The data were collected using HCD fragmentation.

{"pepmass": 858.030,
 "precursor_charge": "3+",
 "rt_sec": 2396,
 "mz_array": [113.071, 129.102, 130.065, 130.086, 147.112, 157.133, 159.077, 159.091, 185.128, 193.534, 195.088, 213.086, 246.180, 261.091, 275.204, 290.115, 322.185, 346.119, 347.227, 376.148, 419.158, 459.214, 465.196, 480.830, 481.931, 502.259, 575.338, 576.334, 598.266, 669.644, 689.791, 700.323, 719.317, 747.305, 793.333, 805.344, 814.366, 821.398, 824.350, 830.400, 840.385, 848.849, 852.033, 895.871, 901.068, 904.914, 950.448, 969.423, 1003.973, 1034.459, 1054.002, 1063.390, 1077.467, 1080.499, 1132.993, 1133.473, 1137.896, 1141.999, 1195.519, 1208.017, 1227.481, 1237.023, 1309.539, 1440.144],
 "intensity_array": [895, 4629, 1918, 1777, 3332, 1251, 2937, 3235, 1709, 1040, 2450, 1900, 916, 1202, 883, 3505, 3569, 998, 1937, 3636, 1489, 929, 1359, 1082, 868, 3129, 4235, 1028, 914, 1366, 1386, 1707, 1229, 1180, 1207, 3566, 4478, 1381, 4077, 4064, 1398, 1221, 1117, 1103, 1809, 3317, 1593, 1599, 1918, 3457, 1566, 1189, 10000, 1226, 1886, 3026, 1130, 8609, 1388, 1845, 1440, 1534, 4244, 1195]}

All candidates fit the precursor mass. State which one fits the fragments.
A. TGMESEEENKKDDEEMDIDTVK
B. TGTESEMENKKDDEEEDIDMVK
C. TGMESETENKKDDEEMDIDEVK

A fits best. Looking at matched b and y ions, we get 18 for A, 3 for B and 8 for C.

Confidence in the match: firm, 99%
Assigned peaks: 129.102 y1-H2O, 130.086 y1-NH3, 147.112 y1, 159.077 b2, 246.180 y2, 261.091 internal ME, 290.115 b3, 347.227 y3, 419.158 b4, 575.338 y5, 689.791 b12²⁺, 719.317 y12²⁺, 747.305 b13²⁺, 805.344 y20³⁺, 821.398 y7, 824.350 y21³⁺, 840.385 y14²⁺, 852.033 precursor-H2O³⁺, 904.914 y15²⁺, 950.448 y8, 969.423 y16²⁺, 1077.467 y18²⁺, 1132.993 y19-H2O²⁺, 1133.473 y19-NH3²⁺, 1141.999 y19²⁺, 1309.539 y11